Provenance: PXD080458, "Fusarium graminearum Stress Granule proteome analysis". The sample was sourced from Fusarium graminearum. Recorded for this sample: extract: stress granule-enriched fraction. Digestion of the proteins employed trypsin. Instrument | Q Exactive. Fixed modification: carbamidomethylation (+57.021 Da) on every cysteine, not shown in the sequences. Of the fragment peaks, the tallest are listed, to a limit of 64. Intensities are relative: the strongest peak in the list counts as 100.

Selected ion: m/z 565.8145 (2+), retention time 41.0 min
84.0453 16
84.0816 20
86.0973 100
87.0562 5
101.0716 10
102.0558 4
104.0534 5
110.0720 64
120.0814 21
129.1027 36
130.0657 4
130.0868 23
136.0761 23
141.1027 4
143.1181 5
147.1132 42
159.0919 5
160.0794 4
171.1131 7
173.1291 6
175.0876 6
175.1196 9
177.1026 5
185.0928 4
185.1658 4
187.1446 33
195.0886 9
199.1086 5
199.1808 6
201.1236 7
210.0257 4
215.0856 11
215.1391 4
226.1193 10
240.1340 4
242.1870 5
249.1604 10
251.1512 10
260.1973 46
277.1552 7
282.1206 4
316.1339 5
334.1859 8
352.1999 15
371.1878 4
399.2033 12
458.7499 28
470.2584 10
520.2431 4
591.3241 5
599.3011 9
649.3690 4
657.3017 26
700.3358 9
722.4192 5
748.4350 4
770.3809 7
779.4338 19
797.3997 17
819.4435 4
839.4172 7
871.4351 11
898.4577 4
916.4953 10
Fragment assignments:
y1 +K	147.1132
y2 +I	260.1973
y6	722.4192
y7 +G	779.4338
y8 +H	916.4953
y8^2	458.7499
b2 +TL	215.1391
b3 +H	352.1999
b8	871.4351
y1-H2O	129.1027
y1-NH3	130.0868
y2-H2O	242.1870
b3-H2O	334.1859
b6-H2O	591.3241
a2	187.1446
int SL-CO	173.1291
int HG	195.0886
int SL	201.1236
int LH	251.1512
int HGS	282.1206
Imm-K-NH3	84.0816
Imm-L/I	86.0973
Imm-H	110.0720
Imm-F	120.0814
Sequence: TLHGSLFDIK
Certainty: high
Monoisotopic mass: 1129.6132 Da | Bond coverage: 5 of 9 | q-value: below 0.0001 | Protein match: Deacetylase sirtuin-type domain-containing protein (FUG_LOCUS89511, A0A2H3GPG7) | Residues: 151-160 | Protein's organism: Gibberella zeae | Neutral mass: 1129.614 Da